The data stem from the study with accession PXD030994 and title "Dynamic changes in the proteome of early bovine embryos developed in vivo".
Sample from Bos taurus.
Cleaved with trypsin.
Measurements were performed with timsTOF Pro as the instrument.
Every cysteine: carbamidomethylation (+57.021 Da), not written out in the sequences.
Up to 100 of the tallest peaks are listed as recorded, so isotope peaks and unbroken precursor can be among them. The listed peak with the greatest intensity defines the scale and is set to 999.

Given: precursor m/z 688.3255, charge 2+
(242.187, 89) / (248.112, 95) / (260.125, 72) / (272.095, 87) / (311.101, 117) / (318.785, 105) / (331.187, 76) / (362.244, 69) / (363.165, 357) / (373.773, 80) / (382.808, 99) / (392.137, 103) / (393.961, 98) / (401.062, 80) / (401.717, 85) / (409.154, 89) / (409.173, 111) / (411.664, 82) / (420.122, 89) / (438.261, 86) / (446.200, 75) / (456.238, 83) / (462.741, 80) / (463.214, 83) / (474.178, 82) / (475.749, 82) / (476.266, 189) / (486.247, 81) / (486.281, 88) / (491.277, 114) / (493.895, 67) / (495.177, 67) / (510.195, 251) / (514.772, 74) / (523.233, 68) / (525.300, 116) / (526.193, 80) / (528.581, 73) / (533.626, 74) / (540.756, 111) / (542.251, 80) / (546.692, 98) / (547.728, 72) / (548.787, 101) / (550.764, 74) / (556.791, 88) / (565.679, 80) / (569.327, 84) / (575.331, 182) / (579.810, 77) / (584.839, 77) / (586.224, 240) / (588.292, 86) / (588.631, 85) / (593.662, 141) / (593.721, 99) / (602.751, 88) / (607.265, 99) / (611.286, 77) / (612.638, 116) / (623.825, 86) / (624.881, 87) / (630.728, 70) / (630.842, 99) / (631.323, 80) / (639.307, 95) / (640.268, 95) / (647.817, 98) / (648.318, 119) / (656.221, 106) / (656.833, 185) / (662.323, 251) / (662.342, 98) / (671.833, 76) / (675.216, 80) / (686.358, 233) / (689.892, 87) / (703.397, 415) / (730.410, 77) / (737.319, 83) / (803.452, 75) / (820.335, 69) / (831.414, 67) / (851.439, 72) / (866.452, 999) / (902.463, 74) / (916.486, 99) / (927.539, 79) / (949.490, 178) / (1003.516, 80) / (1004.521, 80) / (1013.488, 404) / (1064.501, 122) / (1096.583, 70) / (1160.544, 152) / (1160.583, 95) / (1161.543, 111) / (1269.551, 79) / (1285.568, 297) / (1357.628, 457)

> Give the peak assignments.
b3 at 363.165 | b4-CH4SO at 446.200 | y4 at 476.266 | b4 at 510.195 | y5 at 575.331 | FM[Oxidation]YQ internal at 586.224 | b5-NH3 at 656.221 | y6-NH3 at 686.358 | y6 at 703.397 | b6-CH4SO at 737.319 | y7 at 866.452 | y8-CH4SO at 949.490 | y8 at 1013.488 | y9 at 1160.583

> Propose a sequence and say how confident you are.
  TNFM[Oxidation]YQVDTLK, high

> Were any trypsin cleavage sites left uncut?
Missed sites: 0.